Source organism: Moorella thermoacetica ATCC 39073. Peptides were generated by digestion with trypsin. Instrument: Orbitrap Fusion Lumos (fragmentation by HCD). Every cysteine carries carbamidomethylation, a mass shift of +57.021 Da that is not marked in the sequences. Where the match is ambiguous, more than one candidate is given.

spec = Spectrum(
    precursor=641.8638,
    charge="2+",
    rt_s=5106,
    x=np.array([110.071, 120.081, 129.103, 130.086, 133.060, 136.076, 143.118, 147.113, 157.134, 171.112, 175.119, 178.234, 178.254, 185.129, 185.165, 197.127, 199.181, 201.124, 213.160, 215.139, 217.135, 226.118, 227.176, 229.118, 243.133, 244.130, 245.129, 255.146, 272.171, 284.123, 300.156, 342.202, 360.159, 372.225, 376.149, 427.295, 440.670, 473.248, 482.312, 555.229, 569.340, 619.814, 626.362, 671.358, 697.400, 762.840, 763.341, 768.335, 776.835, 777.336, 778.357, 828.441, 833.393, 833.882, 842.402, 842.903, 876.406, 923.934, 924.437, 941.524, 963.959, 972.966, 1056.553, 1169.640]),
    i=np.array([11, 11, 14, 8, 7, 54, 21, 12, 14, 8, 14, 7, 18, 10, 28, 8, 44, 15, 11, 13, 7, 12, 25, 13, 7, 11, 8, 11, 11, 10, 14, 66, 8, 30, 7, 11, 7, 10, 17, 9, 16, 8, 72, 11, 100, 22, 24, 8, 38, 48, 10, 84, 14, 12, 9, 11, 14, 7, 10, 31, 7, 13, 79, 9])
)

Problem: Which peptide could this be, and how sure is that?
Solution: LLDLMAGSPLPR
Est. probability: 0.99

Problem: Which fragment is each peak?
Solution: y1 (175.119), y2 (272.171), y4 (482.312), y5 (569.340), y6 (626.362), y7 (697.400), y8 (828.441), y9 (941.524), y10 (1056.553), y11 (1169.640), b2 (227.176), b3 (342.202), y2-NH3 (255.146), a2 (199.181), LD-CO internal (201.124), LD internal (229.118), DLM internal (360.159)

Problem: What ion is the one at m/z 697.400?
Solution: m/z 697.400 is identified as y7, representing the last 7 residues (AGSPLPR), charge 1+.